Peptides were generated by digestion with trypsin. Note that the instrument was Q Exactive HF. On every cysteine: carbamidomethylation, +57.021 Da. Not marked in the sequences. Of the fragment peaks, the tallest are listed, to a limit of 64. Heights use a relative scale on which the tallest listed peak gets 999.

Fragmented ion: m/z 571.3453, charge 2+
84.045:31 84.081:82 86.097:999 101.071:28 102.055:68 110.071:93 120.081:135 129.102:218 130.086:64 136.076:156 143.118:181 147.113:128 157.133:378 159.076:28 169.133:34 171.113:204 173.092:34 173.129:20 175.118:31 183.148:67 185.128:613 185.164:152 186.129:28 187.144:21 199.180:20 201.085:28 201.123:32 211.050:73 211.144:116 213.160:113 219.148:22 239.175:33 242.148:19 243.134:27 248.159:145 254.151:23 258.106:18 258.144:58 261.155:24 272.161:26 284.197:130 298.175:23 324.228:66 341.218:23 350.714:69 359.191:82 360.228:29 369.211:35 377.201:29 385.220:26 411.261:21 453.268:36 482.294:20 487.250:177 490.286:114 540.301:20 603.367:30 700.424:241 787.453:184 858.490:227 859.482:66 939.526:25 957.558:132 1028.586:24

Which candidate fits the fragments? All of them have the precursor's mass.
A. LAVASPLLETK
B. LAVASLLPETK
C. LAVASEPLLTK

Answer: A
Looking at matched b and y ions, we get 13 for A, 11 for B and 10 for C.

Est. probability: 99%
Identified fragments:
84.045 Imm-E-H2O
84.081 Imm-K-NH3
86.097 Imm-L/I
102.055 Imm-E
129.102 y1-H2O+
130.086 y1-NH3+
143.118 int. AV-CO
147.113 y1+
157.133 a2+
159.076 int. AS
171.113 int. AV
183.148 int. PL-CO
185.128 b2+
186.129 b2+ isotope
211.144 int. PL
242.148 int. AVA
243.134 int. LE
248.159 y2+
258.144 int. VAS
284.197 b3+
298.175 int. SPL
324.228 int. PLL
350.714 y6++
359.191 y3-H2O+
369.211 int. ASPL
377.201 y3+
385.220 y7-H2O++
411.261 int. SPLL
453.268 int. PLLE
490.286 y4+
603.367 y5+
700.424 y6+
787.453 y7+
858.490 y8+
957.558 y9+
1028.586 y10+